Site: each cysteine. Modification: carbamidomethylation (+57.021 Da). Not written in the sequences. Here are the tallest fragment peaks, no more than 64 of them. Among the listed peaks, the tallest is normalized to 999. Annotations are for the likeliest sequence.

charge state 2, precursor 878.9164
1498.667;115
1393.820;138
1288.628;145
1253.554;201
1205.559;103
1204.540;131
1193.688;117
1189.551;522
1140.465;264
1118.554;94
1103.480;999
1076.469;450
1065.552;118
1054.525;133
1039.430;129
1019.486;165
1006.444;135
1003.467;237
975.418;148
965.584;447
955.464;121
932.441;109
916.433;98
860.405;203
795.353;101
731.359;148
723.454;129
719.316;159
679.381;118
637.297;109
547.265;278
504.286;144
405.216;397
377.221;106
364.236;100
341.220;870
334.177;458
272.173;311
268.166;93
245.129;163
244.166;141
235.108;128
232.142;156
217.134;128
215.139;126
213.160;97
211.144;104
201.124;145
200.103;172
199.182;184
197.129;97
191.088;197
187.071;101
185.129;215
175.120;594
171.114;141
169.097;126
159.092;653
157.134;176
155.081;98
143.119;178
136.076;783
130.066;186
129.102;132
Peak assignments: 136.076 (Imm-Y), 159.092 (Imm-W), 175.120 (y1), 1189.551 (y10-CH4SO), 334.177 (b3), 1076.469 (y9-CH4SO), 405.216 (b4), 1140.465 (y9), 1253.554 (y10), 143.119 (a2), 975.418 (y8-CH4SO), 1288.628 (y11-CH4SO), 504.286 (b5), 171.114 (b2), 1039.430 (y8), 377.221 (a4), 795.353 (y6)
Possible identities:
1. GLYAVLTDEGWETM[Oxidation]R [0.98]
Explained intensity: 38%
Bond coverage: 8 of 14
Protein: Transcriptional repressor MprA (SRIMR7_12405, A0ABY3Z397)
Protein positions: 100-114
Species: Streptomyces rimosus
Residues whose order the peaks leave open: G1-L2, D8-E9, G10-M14

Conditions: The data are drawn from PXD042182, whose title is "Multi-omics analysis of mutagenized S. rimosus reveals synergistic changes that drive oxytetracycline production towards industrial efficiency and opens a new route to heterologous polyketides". Organism(s): Streptomyces rimosus subsp. rimosus. Sample conditions: material: cells. Digested with trypsin. Recorded on Q Exactive HF. These are deconvoluted peaks, so an ion of higher charge, the precursor included, can appear at its 1+ m/z.